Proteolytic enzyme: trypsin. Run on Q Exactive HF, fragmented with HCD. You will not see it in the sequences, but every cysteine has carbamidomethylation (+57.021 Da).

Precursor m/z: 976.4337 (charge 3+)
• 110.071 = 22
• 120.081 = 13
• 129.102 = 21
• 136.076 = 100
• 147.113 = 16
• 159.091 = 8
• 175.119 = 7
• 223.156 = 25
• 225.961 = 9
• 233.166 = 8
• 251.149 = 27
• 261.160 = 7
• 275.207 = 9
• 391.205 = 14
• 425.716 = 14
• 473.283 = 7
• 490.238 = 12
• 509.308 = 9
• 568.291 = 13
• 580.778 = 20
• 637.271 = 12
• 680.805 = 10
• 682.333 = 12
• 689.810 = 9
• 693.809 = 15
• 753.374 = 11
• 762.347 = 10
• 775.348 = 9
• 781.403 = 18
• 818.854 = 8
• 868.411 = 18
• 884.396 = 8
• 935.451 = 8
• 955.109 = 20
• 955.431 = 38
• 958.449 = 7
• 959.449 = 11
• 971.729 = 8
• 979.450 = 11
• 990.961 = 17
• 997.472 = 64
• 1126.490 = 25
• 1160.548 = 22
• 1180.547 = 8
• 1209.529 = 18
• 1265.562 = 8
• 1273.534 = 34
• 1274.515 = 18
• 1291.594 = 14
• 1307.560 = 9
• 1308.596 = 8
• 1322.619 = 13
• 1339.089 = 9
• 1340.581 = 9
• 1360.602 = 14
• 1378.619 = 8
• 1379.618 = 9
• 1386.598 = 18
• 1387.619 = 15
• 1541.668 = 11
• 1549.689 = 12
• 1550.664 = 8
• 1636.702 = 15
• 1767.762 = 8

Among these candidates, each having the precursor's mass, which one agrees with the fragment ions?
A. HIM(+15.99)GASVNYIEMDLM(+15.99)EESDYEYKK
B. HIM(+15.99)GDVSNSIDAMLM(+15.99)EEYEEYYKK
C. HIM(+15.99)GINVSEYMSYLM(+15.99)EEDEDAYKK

Best fit: C

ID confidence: confident, 99%
Annotated peaks:
110.071 immonium H
129.102 y1-H2O
136.076 immonium Y
147.113 y1
223.156 a2
251.149 b2
275.207 y2
391.205 b7^2+
425.716 b8-H2O^2+
490.238 b9-H2O^2+
509.308 y4
568.291 b5
580.778 b10^2+
637.271 y10^2+
680.805 b12-H2O^2+
682.333 b6
689.810 b12^2+
693.809 y11^2+
753.374 y6
762.347 b13-H2O^2+
775.348 y12^2+
781.403 b7
818.854 y13^2+
868.411 y7
979.450 b9-H2O
997.472 b9
1126.490 y9
1160.548 b10
1209.529 y10-CH4SO
1265.562 y21^2+
1273.534 y10
1291.594 b11
1322.619 y11-CH4SO
1339.089 y22^2+
1360.602 b12-H2O
1378.619 b12
1379.618 b12 iso1
1386.598 y11
1541.668 b13
1549.689 y12
1636.702 y13
1767.762 y14